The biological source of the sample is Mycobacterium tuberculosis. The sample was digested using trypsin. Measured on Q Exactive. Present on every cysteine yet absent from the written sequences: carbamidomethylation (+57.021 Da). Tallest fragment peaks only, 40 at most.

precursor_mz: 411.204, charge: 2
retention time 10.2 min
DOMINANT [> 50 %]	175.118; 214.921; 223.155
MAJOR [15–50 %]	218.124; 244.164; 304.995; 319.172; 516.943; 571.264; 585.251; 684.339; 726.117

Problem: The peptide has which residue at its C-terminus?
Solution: R (arginine).

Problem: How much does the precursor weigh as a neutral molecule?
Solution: Result 820.393 Da; calc: (m/z − 1.00728) × 2.

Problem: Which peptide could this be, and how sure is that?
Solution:
1. HIHDSGR 0.99

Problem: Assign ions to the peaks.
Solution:
- 175.118: y1
- 223.155: a2
- 319.172: y3
- 571.264: y5
- 684.339: y6

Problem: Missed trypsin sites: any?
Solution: None were missed.

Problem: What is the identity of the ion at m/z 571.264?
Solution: You are looking at y5 at m/z 571.264, which corresponds to the last 5 residues (HDSGR), charge 1+.

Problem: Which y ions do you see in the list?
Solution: y1, y3, y5 and y6.